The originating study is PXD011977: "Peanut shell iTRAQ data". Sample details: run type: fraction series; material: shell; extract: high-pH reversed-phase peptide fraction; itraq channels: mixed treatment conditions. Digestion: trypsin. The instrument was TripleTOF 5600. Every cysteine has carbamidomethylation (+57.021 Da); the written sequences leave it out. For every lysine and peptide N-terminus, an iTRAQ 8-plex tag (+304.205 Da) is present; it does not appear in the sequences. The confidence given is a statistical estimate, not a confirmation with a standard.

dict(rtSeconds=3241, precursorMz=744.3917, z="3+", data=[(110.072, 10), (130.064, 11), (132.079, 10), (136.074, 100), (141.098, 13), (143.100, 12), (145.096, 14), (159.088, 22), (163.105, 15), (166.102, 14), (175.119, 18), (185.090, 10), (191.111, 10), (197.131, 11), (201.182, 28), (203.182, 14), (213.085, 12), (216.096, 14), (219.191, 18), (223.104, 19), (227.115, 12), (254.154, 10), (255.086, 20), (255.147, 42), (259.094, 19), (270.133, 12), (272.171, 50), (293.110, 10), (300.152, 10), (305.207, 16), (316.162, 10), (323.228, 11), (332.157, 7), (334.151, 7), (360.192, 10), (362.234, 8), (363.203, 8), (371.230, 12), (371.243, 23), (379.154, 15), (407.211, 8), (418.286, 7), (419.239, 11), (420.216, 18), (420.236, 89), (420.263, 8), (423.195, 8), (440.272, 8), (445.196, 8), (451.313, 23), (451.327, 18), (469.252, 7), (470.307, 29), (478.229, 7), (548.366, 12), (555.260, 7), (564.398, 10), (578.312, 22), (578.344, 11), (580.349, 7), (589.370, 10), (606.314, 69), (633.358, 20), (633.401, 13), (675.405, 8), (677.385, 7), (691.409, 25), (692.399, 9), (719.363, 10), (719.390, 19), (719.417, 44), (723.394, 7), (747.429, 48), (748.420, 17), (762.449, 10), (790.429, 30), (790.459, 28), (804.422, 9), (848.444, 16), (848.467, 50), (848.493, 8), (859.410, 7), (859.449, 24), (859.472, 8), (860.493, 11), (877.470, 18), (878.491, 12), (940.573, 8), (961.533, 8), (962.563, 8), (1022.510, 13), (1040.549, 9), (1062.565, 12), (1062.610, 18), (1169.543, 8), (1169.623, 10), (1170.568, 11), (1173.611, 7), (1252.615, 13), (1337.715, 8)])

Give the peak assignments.
m/z 136.074: imm Y
m/z 420.236: b1
m/z 606.314: b2
m/z 272.171: y2
m/z 848.467: y7
m/z 747.429: y6
m/z 255.147: y2-NH3
m/z 790.429: b4
m/z 470.307: y4
m/z 691.409: a3
m/z 371.243: y3
m/z 719.390: b3
m/z 1062.610: y9
m/z 877.470: b5
m/z 175.119: y1
m/z 216.096: internal TN
m/z 1252.615: b8-H2O
m/z 1022.510: b6-H2O
m/z 762.449: a4
m/z 804.422: y14-H2O(2+)
m/z 1040.549: b6
m/z 859.472: b5-H2O
m/z 961.533: y8
m/z 478.229: internal TNYV
m/z 1173.611: y10-H2O

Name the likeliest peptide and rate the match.
DWLASYETLTNYVVPR, near certain

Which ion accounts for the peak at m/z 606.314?
Ion b2 is the peak at m/z 606.314: the first 2 residues (DW), charge 1+.

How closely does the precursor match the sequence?
A theoretical m/z of 744.3932 puts the error at -2.0 ppm.

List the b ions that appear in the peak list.
b1, b2, b3, b4, b5 and b6.

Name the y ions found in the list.
y1, y2, y3, y4, y6, y7, y8 and y9.